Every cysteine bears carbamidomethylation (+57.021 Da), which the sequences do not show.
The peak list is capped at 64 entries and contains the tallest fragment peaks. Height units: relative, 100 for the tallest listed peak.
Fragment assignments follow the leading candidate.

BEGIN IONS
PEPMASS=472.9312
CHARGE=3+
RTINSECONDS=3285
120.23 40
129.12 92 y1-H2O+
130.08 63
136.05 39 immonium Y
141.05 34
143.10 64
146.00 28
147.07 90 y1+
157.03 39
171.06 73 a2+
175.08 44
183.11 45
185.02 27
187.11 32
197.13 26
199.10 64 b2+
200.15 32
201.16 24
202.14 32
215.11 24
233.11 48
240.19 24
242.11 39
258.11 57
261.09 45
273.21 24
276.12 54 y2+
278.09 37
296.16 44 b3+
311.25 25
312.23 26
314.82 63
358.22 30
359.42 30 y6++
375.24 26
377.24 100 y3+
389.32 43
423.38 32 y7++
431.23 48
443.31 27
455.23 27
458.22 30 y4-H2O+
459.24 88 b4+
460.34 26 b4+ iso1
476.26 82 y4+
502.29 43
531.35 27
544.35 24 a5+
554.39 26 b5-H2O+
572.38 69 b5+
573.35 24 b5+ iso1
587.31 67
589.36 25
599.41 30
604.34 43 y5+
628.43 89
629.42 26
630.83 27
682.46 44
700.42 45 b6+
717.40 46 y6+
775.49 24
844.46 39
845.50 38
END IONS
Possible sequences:
* TPPYLQLQVTEK, 99%
Modified residues: none
Mass error: +4.0 ppm
Explained intensity: 41%
Cleavages seen: 10 of 11
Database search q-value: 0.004
Source protein: Laminin subunit alpha-5 (LAMA5, O15230)
Location: 3566-3577

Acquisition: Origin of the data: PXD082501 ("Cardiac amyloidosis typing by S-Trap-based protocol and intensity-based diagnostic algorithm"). The biological material was derived from Homo sapiens. Digested with trypsin. Fragmentation by HCD; spectra measured on Orbitrap Fusion. Low-resolution MS/MS; allow 0.5 m/z on fragment masses.